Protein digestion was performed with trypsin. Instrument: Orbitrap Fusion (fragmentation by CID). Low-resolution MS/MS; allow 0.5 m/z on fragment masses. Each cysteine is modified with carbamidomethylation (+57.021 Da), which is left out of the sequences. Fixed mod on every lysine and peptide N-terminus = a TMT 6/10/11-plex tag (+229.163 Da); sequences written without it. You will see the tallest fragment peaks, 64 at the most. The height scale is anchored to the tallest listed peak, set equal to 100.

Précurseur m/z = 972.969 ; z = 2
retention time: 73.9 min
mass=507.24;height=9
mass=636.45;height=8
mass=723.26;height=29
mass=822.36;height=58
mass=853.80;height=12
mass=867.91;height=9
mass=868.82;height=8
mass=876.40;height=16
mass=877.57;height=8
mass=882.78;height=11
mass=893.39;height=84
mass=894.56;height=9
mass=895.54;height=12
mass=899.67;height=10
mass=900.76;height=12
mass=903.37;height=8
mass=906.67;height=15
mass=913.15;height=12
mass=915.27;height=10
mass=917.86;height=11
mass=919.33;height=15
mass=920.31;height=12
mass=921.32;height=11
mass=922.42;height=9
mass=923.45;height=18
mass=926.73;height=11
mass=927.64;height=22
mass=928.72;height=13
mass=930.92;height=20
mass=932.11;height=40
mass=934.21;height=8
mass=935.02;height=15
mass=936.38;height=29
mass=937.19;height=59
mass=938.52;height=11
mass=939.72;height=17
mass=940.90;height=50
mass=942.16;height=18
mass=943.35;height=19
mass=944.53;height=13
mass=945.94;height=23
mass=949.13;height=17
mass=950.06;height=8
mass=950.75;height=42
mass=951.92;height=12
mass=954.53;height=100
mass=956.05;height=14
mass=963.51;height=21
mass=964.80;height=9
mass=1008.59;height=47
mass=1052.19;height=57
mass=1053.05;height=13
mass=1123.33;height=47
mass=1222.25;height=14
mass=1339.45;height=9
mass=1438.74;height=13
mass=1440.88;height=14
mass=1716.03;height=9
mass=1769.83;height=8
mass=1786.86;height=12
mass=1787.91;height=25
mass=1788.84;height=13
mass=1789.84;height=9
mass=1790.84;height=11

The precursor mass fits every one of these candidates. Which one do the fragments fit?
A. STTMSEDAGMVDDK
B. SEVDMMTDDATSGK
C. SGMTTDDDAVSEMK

Choose C, SGMTTDDDAVSEMK.

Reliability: 0.99
Marked peaks:
507.24: y2
636.45: y3
723.26: y4
822.36: y5 or b6
876.40: y6-NH3
877.57: y6-NH3 M+1
893.39: y6
894.56: y6 M+1
919.33: b7-H2O
937.19: b7
1008.59: y7
1052.19: b8
1053.05: b8 M+1
1123.33: y8 or b9
1222.25: b10
1339.45: y10